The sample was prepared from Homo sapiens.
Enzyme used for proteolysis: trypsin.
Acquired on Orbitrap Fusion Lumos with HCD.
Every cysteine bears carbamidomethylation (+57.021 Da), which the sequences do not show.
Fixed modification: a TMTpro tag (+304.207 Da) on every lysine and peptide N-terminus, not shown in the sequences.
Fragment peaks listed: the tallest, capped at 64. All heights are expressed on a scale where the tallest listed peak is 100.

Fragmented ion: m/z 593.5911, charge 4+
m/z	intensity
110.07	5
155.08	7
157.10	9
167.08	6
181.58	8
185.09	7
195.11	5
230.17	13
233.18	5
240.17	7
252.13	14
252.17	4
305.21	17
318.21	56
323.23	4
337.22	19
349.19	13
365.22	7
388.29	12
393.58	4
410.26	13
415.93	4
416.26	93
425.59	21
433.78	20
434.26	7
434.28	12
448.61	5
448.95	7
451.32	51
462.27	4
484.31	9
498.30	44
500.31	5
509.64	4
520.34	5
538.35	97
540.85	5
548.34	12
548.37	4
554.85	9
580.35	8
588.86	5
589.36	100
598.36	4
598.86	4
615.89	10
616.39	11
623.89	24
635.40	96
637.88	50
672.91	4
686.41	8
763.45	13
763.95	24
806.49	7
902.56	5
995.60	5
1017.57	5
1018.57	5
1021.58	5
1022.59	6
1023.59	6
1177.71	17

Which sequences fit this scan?
- EKELS[+79.9663]PPPGLPSK | high

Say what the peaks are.
451.32: y1; 538.35: y2; 635.40: y3; 318.21: y3(2+); 902.56: y6; 500.31: y7(2+); 434.26: b1; 433.78: b2(2+); 995.60: b3; 498.30: b3(2+); 554.85: b4(2+); 520.34: y2-H2O; 1177.71: b5-H3PO4; 589.36: b5-H3PO4(2+); 637.88: b6-H3PO4(2+); 686.41: b7-H3PO4(2+); 763.45: b9-H3PO4(2+); 155.08: internal PG; 157.10: internal PS-CO; 167.08: internal PS-H2O; 185.09: internal PS; 195.11: internal PP; 252.13: internal PPG; 349.19: internal PPPG; 365.22: internal PPGL; 462.27: internal PPPGL; 305.21: whole tag

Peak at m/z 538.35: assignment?
The ion y2 accounts for m/z 538.35: the last 2 residues (SK), charge 1+.

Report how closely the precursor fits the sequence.
The mass error is -1.2 ppm, as the calculated m/z is 593.5918.

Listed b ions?
b1, b2, b3 and b4.